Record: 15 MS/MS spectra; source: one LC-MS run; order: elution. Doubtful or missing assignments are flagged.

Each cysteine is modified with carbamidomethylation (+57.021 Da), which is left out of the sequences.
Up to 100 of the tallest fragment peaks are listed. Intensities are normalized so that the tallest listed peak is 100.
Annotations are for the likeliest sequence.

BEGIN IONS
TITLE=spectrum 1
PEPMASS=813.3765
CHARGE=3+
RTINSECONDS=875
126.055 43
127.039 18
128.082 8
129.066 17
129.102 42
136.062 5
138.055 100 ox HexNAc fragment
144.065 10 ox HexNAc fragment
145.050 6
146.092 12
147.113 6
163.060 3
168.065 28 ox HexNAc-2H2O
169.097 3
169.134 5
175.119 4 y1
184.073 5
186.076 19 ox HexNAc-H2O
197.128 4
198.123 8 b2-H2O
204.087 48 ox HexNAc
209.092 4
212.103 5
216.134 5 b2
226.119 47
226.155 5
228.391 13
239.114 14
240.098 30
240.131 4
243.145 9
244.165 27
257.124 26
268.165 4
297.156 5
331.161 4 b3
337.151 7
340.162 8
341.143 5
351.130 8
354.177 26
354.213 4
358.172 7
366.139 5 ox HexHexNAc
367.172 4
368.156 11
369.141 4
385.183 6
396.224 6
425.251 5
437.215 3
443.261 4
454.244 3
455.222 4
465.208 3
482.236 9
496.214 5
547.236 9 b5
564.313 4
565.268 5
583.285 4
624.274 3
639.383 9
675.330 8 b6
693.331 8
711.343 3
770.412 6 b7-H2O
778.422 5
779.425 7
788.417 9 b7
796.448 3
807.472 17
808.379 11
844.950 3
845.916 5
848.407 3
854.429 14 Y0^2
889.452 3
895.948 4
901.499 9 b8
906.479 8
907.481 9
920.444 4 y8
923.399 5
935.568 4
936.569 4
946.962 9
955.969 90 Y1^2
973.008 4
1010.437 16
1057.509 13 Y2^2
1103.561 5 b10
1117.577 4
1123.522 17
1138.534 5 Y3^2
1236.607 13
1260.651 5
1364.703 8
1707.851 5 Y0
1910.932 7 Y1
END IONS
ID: SKDTDKLLSDTN(HexNAc2Hex2)NTR
ID confidence: 0.90
Other possibilities: -
Formula: C96H164N24O49; Theoretical neutral mass: 2437.1079 Da; Intensity explained: 37%; Species: Spodoptera frugiperda

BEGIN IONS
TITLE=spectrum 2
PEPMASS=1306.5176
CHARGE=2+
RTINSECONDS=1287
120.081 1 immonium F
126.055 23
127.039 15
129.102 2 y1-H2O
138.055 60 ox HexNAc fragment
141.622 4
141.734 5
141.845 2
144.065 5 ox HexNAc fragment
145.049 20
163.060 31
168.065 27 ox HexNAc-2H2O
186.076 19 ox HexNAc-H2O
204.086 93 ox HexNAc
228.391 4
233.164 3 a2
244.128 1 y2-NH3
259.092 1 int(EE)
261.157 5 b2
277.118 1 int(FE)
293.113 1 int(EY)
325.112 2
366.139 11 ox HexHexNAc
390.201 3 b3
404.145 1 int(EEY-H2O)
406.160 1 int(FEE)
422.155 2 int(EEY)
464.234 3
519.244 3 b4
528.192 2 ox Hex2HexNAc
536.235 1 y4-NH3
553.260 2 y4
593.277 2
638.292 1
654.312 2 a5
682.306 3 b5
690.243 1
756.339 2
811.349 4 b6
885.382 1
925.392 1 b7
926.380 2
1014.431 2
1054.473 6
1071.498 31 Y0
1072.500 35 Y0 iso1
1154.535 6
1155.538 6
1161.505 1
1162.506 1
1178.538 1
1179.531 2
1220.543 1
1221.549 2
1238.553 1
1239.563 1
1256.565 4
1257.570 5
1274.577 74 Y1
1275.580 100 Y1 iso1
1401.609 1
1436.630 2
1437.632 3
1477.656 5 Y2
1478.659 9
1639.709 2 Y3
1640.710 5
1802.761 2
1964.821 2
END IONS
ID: LFEEYEN(HexNAc2Hex7)K
ID confidence: 0.90
Other possibilities: -
Formula: C107H166N12O62; Theoretical neutral mass: 2611.0206 Da; Intensity explained: 73%

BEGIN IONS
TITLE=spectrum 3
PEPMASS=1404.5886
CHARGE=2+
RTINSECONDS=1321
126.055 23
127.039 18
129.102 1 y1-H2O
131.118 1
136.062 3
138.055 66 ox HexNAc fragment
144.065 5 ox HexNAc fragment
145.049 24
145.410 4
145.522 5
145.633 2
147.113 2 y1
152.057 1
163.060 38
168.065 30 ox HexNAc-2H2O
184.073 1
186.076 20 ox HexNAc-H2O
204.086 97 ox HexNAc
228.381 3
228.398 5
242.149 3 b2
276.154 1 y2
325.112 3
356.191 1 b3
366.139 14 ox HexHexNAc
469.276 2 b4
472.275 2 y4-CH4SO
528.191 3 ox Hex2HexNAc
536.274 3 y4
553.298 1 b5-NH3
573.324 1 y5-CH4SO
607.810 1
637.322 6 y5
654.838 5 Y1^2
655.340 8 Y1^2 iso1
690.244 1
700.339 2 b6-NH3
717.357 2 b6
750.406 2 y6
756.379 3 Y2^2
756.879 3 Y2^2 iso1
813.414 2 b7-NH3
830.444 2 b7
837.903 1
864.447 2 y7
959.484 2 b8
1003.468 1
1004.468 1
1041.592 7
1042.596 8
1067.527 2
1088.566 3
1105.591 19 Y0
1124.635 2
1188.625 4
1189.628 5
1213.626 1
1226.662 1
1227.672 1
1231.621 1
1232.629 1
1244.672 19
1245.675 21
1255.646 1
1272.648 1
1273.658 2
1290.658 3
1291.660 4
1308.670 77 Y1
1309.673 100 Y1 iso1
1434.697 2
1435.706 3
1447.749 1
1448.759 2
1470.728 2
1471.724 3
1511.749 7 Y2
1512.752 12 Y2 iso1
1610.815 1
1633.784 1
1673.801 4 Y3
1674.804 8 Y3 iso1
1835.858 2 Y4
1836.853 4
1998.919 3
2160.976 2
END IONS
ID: IQN(HexNAc2Hex8)LTM(ox)IEK
ID confidence: 0.90
Other possibilities: -
Formula: C111H190N14O66S; Theoretical neutral mass: 2807.1662 Da; Intensity explained: 67%

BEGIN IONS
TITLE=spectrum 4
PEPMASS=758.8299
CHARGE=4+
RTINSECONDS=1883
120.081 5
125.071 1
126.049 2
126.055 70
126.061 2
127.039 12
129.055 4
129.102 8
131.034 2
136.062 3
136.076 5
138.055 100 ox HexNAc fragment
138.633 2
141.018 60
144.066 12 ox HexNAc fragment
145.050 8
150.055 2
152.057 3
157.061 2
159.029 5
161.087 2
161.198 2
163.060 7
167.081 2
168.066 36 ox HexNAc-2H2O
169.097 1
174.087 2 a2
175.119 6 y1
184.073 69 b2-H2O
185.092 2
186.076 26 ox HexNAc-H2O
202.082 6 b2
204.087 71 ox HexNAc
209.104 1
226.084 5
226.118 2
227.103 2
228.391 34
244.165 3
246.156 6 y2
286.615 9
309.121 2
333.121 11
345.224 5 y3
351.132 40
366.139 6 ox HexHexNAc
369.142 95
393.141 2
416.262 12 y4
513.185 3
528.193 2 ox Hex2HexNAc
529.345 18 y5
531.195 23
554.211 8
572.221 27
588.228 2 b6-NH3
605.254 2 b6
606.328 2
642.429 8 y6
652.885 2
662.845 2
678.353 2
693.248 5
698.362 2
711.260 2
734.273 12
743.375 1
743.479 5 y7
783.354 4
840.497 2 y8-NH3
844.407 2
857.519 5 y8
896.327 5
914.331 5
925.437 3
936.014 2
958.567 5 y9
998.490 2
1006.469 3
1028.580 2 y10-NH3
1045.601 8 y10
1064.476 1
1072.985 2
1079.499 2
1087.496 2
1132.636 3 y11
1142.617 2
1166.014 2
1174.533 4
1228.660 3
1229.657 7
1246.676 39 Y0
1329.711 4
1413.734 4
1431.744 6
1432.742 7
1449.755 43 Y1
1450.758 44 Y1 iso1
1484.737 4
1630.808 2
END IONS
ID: N(HexNAc4Hex6)SSTNTLLAVAR with an M+1 precursor
ID confidence: 0.90
Other possibilities: -
Formula: C119H203N21O69; Theoretical neutral mass: 3030.3021 Da; Intensity explained: 48%

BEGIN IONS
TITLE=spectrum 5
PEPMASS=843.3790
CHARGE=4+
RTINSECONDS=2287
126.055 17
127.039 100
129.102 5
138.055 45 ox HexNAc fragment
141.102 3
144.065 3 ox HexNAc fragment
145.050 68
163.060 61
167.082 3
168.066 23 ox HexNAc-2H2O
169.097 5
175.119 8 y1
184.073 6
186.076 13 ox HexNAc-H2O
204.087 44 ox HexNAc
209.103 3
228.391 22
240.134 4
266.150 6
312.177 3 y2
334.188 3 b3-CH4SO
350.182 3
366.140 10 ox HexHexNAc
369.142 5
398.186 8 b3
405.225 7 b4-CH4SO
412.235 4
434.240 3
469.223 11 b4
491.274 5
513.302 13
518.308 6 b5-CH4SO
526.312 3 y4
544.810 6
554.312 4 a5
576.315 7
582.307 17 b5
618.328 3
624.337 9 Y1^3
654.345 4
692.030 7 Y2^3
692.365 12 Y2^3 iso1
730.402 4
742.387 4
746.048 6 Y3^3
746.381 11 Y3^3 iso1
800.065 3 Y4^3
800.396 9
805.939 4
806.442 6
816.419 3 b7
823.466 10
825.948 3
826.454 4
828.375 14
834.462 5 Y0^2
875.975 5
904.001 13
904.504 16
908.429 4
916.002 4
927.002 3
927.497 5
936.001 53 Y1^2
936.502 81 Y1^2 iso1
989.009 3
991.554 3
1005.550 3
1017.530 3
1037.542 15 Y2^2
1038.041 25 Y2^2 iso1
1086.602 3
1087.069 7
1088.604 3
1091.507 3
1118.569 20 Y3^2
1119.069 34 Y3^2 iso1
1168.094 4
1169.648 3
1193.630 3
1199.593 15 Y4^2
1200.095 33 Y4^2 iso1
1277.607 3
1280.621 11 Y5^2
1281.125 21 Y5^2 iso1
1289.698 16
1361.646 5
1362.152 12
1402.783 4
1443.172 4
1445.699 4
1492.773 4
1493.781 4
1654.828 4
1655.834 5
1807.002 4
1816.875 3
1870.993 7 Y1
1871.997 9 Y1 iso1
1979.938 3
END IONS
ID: M(ox)LHALPHIN(HexNAc2Hex8)VTLHR
ID confidence: 0.90
Other possibilities: -
Formula: C138H228N26O68S; Theoretical neutral mass: 3369.4903 Da; Intensity explained: 51%

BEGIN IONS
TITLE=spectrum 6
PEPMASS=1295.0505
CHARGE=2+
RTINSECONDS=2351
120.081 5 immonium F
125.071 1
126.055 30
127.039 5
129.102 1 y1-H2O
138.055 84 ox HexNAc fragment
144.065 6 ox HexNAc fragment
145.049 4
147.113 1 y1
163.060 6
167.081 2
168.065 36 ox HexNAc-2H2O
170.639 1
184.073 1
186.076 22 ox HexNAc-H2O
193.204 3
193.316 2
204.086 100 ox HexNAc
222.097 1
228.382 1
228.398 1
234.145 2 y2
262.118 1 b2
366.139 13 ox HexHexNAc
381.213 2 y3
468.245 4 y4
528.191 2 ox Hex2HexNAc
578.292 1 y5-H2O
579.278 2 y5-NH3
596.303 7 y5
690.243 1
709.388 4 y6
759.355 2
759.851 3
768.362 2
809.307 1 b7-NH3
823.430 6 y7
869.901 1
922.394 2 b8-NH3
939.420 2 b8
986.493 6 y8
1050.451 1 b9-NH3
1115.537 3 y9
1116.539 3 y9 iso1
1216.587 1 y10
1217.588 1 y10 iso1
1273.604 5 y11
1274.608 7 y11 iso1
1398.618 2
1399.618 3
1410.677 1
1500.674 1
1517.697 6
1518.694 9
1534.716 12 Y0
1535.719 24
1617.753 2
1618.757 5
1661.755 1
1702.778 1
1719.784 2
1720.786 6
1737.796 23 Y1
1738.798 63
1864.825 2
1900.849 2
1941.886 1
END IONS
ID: FN(HexNAc2Hex4)GTEYNIQSFSK
ID confidence: 0.90
Other possibilities: -
Formula: C109H165N19O53; Theoretical neutral mass: 2588.0800 Da; Intensity explained: 65%

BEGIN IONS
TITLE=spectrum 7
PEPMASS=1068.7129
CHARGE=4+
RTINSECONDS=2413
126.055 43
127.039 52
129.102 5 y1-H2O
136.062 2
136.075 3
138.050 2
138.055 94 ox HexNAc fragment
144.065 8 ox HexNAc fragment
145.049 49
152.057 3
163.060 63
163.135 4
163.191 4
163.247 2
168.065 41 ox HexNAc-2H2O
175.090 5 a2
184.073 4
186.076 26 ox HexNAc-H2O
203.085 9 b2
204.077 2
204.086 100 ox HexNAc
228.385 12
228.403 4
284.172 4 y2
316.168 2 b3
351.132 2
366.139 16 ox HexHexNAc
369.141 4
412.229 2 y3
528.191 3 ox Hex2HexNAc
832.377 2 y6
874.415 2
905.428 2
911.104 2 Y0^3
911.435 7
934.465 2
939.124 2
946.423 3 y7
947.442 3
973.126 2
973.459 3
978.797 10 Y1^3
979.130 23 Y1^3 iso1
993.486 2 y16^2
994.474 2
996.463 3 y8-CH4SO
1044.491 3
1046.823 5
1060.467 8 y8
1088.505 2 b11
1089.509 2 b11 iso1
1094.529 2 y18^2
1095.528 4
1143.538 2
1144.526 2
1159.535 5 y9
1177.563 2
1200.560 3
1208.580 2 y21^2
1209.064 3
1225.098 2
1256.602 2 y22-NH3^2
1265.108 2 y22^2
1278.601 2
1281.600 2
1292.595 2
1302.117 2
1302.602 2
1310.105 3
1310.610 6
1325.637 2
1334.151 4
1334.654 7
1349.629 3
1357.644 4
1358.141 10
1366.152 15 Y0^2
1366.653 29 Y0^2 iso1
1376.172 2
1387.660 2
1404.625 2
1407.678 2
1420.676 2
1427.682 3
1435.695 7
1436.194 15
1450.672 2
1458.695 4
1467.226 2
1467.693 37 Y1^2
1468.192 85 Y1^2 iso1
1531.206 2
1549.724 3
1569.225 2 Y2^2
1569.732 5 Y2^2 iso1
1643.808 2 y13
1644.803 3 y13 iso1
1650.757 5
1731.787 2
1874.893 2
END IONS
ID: MALGGNTTLNDKENIVNNCLM(ox)QHK + an N-glycan of composition HexNAc2Hex7 (+1540.529 Da) (site open)
ID confidence: 0.90
Other possibilities: -

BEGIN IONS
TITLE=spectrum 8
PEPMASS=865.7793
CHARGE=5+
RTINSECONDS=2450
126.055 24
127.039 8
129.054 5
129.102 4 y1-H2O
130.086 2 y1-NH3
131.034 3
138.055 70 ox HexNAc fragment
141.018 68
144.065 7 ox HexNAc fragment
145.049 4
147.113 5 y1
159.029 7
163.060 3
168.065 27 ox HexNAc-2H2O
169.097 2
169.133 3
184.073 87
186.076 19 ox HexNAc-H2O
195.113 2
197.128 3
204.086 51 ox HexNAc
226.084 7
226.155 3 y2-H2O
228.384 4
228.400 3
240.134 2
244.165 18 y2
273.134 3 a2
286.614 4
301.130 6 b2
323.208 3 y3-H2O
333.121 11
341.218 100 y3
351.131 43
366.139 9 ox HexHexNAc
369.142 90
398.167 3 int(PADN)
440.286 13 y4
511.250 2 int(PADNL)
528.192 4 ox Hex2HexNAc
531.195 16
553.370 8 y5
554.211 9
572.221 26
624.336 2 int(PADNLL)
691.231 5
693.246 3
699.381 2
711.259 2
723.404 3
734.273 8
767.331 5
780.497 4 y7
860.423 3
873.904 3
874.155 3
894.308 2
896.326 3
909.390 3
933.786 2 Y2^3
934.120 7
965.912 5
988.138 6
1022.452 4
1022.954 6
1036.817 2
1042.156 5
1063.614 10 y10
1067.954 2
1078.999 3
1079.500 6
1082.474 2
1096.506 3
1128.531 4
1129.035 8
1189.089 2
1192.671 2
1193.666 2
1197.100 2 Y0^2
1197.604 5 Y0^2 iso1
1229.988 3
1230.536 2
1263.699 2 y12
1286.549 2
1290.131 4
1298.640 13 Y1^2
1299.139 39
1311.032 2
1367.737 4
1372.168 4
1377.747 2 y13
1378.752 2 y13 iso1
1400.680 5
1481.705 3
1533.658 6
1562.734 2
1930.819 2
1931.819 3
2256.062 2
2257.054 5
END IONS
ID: HYTNYSLHNAEPADNLLVPPK plus an N-glycan near 1931 Da; its composition is open, taking the precursor as the M+1 isotope peak
ID confidence: 0.90
Other possibilities: -

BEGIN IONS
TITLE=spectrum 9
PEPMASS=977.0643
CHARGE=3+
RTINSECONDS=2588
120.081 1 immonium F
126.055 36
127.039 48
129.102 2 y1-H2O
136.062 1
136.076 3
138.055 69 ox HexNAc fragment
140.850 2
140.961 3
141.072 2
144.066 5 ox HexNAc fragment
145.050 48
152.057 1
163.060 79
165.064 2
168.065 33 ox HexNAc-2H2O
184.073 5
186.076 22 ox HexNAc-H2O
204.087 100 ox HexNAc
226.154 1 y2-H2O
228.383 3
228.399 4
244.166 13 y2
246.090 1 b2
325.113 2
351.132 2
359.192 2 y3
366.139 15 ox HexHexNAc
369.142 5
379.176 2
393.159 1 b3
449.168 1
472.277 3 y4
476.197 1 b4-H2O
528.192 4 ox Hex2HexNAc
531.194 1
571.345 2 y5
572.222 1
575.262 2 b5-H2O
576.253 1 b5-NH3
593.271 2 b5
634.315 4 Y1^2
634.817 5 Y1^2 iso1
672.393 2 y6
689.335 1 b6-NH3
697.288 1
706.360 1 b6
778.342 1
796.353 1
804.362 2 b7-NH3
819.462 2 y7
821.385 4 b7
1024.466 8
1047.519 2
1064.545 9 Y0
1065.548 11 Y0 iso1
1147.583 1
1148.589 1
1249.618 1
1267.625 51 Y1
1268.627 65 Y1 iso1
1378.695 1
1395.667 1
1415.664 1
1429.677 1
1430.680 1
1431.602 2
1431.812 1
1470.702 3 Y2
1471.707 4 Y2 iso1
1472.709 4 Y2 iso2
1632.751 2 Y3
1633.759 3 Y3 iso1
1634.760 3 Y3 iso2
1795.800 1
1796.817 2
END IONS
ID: MN(HexNAc2Hex9)FTVLDPK
ID confidence: 0.90
Other possibilities: -
Formula: C118H193N13O69S; Theoretical neutral mass: 2928.1714 Da; Intensity explained: 62%

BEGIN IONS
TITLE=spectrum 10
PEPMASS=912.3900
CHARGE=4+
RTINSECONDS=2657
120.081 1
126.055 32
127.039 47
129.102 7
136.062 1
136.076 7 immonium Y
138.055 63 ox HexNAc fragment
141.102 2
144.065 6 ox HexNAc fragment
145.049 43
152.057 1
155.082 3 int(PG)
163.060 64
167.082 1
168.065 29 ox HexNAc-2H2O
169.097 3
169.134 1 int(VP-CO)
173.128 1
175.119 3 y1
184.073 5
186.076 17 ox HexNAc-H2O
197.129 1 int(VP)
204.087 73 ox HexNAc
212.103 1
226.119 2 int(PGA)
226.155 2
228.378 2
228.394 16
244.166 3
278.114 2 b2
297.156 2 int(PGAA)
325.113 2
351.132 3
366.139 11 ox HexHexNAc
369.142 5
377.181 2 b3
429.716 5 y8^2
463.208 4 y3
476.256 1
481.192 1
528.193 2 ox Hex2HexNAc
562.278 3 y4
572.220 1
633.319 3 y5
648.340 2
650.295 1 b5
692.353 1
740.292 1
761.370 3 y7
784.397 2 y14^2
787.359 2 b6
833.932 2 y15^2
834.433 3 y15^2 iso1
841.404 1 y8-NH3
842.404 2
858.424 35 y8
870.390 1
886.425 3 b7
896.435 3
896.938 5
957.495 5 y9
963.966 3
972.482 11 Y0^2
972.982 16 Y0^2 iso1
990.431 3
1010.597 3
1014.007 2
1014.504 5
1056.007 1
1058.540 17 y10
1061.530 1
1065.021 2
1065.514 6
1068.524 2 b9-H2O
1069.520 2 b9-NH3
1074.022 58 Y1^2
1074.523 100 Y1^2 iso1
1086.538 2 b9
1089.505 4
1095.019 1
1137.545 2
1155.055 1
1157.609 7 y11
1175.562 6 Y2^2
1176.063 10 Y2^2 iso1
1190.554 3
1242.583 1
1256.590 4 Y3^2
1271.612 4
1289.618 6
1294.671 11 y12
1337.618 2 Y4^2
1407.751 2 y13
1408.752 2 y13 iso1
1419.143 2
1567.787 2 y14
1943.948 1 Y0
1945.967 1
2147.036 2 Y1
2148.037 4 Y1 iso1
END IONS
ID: YN(HexNAc2Hex8)VCIHVTVPGAAVQCR
ID confidence: 0.90
Other possibilities: -
Formula: C147H240N28O74S2; Theoretical neutral mass: 3645.5319 Da; Intensity explained: 64%

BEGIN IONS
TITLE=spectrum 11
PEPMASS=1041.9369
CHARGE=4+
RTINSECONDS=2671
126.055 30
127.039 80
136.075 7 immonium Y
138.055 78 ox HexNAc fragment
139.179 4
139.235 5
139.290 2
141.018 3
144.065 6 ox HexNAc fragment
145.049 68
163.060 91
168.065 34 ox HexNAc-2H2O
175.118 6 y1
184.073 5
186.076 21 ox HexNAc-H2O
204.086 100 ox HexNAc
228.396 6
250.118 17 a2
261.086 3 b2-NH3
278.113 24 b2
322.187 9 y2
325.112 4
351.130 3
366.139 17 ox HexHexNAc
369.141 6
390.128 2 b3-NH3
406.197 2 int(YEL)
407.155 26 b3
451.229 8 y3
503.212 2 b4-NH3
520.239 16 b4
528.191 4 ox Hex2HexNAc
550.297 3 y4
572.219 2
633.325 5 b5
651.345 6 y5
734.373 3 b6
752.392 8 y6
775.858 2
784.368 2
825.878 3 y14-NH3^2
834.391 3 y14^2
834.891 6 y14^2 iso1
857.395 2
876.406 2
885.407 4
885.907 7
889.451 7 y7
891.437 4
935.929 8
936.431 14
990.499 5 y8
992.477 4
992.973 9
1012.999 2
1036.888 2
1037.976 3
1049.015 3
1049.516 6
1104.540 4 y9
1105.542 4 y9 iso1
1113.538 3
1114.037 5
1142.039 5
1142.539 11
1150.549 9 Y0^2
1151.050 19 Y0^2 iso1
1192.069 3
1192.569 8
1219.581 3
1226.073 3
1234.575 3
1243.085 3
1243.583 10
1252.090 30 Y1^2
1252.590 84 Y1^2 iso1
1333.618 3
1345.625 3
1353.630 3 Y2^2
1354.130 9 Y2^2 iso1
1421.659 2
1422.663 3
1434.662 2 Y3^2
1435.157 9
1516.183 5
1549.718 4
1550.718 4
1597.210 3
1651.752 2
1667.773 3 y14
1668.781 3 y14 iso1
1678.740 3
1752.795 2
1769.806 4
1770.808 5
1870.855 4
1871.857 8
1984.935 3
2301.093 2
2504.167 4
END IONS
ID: NYELITGYQN(HexNAc2Hex9)NTHTTVEFR
ID confidence: 0.90
Other possibilities: -
Formula: C171H266N30O89; Theoretical neutral mass: 4163.7211 Da; Intensity explained: 54%; Species: Spodoptera frugiperda

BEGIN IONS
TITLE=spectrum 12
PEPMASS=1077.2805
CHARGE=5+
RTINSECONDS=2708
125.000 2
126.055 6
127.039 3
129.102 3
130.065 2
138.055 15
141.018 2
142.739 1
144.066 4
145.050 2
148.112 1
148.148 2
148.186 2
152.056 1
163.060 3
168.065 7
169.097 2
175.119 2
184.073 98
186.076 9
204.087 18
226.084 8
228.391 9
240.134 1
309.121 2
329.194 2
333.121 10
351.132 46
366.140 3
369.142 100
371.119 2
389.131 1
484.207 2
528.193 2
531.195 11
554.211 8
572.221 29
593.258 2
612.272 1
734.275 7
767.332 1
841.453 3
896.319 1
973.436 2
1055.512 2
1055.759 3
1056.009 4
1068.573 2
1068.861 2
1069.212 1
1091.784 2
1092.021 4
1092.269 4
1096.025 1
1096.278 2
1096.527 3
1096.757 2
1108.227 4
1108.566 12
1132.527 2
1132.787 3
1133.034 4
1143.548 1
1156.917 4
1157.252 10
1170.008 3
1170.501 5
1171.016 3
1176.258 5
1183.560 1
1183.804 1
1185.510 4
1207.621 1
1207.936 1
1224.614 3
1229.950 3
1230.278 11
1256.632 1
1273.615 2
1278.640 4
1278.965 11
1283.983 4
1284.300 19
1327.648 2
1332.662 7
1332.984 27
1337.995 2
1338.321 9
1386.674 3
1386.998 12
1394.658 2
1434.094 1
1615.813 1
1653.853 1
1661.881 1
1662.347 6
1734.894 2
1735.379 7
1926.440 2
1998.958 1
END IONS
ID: unidentified

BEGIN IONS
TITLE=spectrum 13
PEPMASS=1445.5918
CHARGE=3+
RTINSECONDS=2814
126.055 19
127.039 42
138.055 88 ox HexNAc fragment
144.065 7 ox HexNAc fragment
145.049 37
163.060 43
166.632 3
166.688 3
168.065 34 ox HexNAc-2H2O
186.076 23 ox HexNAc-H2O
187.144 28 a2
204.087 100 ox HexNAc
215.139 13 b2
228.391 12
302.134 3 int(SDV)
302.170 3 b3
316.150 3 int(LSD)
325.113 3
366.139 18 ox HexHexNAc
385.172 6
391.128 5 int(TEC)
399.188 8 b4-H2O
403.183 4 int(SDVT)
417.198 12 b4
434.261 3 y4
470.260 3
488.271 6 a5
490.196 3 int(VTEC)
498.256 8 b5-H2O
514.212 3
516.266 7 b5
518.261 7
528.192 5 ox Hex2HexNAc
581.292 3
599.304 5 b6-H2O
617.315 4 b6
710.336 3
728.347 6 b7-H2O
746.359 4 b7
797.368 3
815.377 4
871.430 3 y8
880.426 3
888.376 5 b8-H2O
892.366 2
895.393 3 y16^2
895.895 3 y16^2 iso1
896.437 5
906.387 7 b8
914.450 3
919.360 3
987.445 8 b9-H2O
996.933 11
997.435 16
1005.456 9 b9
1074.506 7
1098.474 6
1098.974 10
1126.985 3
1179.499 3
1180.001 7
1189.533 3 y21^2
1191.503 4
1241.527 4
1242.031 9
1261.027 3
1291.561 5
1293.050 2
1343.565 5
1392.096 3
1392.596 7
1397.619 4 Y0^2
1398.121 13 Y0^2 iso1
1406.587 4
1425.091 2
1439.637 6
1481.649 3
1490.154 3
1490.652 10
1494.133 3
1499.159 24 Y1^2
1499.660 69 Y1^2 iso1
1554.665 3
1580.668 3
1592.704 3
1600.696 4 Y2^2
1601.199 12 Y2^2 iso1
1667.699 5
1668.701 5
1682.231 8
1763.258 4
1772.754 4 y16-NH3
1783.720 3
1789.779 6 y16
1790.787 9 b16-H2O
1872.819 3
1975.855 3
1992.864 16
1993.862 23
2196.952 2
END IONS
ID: TLSDVTECVPIDNFGCDGHEN(HexNAc2Hex7)STVK
ID confidence: 0.90
Other possibilities: -
Formula: C173H276N34O90S2; Theoretical neutral mass: 4333.7507 Da; Intensity explained: 58%

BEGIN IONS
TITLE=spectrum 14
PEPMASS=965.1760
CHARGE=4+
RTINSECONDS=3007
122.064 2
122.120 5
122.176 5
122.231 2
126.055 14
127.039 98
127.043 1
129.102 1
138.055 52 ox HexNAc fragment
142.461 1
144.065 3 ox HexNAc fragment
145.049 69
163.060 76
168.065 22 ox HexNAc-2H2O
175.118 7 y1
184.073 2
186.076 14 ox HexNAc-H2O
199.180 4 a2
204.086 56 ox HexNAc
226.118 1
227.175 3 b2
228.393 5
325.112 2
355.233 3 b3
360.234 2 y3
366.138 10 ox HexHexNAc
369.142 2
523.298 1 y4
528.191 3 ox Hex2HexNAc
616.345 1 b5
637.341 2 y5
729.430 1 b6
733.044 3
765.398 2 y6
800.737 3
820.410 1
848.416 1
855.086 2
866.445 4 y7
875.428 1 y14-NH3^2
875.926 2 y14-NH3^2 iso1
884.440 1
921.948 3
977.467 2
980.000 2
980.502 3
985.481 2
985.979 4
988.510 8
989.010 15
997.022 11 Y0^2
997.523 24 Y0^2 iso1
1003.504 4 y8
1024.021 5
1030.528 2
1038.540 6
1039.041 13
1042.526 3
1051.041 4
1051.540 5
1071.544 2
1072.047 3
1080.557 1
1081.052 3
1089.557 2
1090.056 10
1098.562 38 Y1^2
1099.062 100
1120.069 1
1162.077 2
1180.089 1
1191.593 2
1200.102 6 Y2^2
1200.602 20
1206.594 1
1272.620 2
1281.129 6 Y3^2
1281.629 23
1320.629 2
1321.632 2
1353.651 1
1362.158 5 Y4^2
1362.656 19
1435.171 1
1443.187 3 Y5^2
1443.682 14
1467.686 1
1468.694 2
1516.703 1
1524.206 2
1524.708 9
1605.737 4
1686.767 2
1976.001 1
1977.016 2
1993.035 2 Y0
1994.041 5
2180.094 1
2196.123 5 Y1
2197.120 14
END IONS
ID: LLQFNLFN(HexNAc2Hex9)HTQNYGKR
ID confidence: 0.90
Other possibilities: -
Formula: C161H253N29O79; Theoretical neutral mass: 3856.6671 Da; Intensity explained: 32%

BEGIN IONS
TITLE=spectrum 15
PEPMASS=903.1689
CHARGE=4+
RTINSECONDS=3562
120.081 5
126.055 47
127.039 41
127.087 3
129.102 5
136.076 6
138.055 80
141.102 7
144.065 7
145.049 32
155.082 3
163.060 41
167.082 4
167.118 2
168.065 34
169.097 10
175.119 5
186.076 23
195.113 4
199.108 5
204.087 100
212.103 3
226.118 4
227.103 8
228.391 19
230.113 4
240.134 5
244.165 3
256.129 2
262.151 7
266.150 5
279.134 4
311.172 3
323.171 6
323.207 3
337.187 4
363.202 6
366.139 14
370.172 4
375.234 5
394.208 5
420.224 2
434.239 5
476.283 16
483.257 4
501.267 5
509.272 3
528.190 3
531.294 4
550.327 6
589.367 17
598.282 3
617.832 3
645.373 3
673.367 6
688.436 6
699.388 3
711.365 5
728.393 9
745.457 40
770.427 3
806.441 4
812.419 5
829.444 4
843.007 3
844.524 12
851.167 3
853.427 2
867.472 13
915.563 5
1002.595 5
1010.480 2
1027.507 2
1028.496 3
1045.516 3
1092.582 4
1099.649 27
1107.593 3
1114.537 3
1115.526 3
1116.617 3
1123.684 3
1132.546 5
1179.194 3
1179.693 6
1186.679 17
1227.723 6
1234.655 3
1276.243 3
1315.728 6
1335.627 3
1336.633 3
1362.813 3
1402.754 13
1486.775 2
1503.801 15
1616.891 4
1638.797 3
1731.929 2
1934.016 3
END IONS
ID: unassigned

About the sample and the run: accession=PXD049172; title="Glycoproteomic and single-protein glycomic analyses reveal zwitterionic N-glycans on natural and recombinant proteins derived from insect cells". Organisms in this study: Spodoptera frugiperda and Trichoplusia ni. Qualitative glycoproteomic survey of the native N-glycoproteome of insect cell lines used for recombinant protein production, looking for non-human glycan features such as phosphorylcholine and glucuronic acid. Whole-cell tryptic digests were enriched for glycopeptides by ion-pairing HILIC, and individual fractions were analysed by LC-MS/MS. These runs are fractions of a single pooled Sf9 sample. Conditions of this sample: strain: Sf9; material: whole cell lysate; medium: IPL-41 medium without additives; time: 4 days; extract: tryptic glycopeptides, IP-HILIC enriched; fraction: IP-HILIC fraction 35. Enzyme used for proteolysis: trypsin. For these measurements the instrument was Orbitrap Exploris 480.